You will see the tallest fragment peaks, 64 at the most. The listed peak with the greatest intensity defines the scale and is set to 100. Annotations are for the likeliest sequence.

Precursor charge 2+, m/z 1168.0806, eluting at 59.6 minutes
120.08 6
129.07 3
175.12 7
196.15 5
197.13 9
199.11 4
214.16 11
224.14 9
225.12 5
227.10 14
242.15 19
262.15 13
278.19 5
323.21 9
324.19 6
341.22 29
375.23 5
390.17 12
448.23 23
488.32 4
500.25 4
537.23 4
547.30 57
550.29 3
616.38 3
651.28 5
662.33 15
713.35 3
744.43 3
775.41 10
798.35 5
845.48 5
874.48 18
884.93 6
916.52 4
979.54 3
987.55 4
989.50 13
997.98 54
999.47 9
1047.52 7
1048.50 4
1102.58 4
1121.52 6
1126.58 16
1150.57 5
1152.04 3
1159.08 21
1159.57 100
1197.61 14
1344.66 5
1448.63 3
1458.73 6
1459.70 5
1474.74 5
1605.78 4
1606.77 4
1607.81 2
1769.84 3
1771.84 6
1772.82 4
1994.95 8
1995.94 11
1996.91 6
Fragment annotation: y1 +R = 175.12, y2 +S = 262.15, y3 +W = 448.23, y4 +V = 547.30, y5 +D = 662.33, y6 +L = 775.41, y7 +V = 874.48, y8 +D = 989.50, y9 +H = 1126.58, y10 +A = 1197.61, y12 +NF = 1458.73, y13 +F = 1605.78, y14 2+ +Y = 884.93, y16 +PE = 1994.95, y16 2+ = 997.98, y17 2+ +V = 1047.52, b2 +QL = 242.15, b3 +V = 341.22, b2-H2O = 224.14, b2-NH3 = 225.12, b3-H2O = 323.21, b3-NH3 = 324.19, b5-NH3 = 550.29, b6-NH3 = 713.35, b15-NH3 = 1771.84, a2 = 214.16, parent-H2O 2+ = 1159.08, parent-NH3 2+ = 1159.57, internal-VP = 197.13, internal-PE-CO = 199.11, internal-PE = 227.10, internal-PEY = 390.17, internal-PEYF = 537.23, internal-PEYFN = 651.28, internal-PEYFNF = 798.35, immonium F = 120.08, y13 isotope = 1606.77, y16 isotope = 1995.94
Sequences that fit:
1. QLVPEYFNFAHDVLDVWSR, probability 99%
PTMs: none; Formula: C110H155N27O30; Theoretical neutral mass: 2334.1433 Da; Precursor mass error: +1.4 ppm; Intensity explained: 84%; Source protein: Acyl-coenzyme A synthetase ACSM5, mitochondrial (ACSM5, Q6NUN0); Organism: Homo sapiens; Observed mass: 2334.147 Da

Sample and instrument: Taxonomy: Homo sapiens. The sample was digested using trypsin. Peptide fragmentation: HCD.